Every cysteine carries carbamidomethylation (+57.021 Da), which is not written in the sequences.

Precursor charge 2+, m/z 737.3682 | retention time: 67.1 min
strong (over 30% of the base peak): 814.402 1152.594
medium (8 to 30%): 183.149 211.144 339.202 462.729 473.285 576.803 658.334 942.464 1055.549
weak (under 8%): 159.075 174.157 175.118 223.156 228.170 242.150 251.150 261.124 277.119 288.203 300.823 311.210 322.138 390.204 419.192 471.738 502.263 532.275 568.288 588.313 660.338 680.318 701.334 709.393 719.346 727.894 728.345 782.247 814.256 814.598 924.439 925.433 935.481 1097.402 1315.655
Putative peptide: SAYPLQPEDANLR (very high, 99%)
Molecular formula: C64H100N18O22
Monoisotopic mass: 1472.7260 Da
Precursor mass error: -2.8 ppm
Bonds covered: 9 of 12
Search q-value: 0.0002
Precursor neutral mass: 1472.722 Da
Order taken from the database: S1-A2, P7-E8, A10-N11
Fragment ions: 159.075 b2, 175.118 y1, 183.149 int(PL-CO), 211.144 int(PL), 242.150 int(LQ), 261.124 int(YP), 288.203 y2, 322.138 b3, 339.202 int(PLQ), 419.192 b4, 462.729 y8-H2O 2+, 471.738 y8 2+, 473.285 y4, 502.263 int(YPLQ), 532.275 b5, 568.288 y10-NH3 2+, 576.803 y10 2+, 588.313 y5, 658.334 y11 2+, 660.338 b6, 814.402 y7, 924.439 y8-H2O, 925.433 y8-NH3, 942.464 y8, 1055.549 y9, 1152.594 y10, 1315.655 y11

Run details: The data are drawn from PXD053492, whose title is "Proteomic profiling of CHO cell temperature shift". Material from Cricetulus griseus was analysed. Experimental condition: strain: CHO-K1 (monoclonal antibody producing); material: cells; medium: SFM-II; treatment: temperature shift to 31 °C. Digestion of the proteins employed trypsin. Acquisition: HCD on Orbitrap Eclipse.